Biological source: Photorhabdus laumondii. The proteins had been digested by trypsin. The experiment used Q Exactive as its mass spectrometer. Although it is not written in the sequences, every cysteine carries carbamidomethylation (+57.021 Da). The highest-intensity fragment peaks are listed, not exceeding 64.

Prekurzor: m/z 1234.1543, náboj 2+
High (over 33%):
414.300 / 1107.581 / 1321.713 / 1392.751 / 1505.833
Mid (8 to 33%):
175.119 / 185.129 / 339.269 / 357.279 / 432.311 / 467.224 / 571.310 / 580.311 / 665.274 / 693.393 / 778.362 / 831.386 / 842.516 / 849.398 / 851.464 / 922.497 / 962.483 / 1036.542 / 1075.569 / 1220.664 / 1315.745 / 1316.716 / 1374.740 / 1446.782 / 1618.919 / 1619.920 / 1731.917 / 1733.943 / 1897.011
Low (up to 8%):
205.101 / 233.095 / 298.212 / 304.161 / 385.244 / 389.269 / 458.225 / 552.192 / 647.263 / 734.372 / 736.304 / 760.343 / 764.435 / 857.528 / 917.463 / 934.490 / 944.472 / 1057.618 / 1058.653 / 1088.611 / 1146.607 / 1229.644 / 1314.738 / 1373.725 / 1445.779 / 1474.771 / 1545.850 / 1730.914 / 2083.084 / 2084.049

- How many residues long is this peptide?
  23 residues.

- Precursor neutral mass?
  Subtract 1.00728 from the m/z and multiply the result by 2: 2466.294 Da.

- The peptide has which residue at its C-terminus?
  Arginine, R.

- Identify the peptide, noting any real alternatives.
  ALLSGEYDLIATLANASALLYER [0.99]

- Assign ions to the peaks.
  1392.75 is y13 | 1107.58 is y10 | 1321.71 is y12 | 1505.83 is y14 | 1220.66 is y11 | 849.40 is b8 | 1036.54 is y9 | 962.48 is b9 | 1733.94 is y16 | 851.46 is y7 | 467.22 is y3 | 1897.01 is y17 | 175.12 is y1 | 1619.92 is y15 isotope | 580.31 is y4 | 1618.92 is y15 | 922.50 is y8 | 831.39 is b8-H2O | 185.13 is b2 | 1374.74 is y13-H2O | 1075.57 is b10 | 571.31 is b6 | 693.39 is y5 | 944.47 is b9-H2O | 764.44 is y6 | 298.21 is b3 | 734.37 is b7 | 304.16 is y2 | 385.24 is b4 | 2083.08 is y19 | 934.49 is a9 | 1229.64 is b12-H2O | 1146.61 is b11
Probably co-isolated: LTYTGSLGEVMQESIQAALTVVR, charge 2, m/z 1233.65; its peaks: 857.53 is y8 | 1314.74 is y12 | 1445.78 is y13 | 1730.91 is y16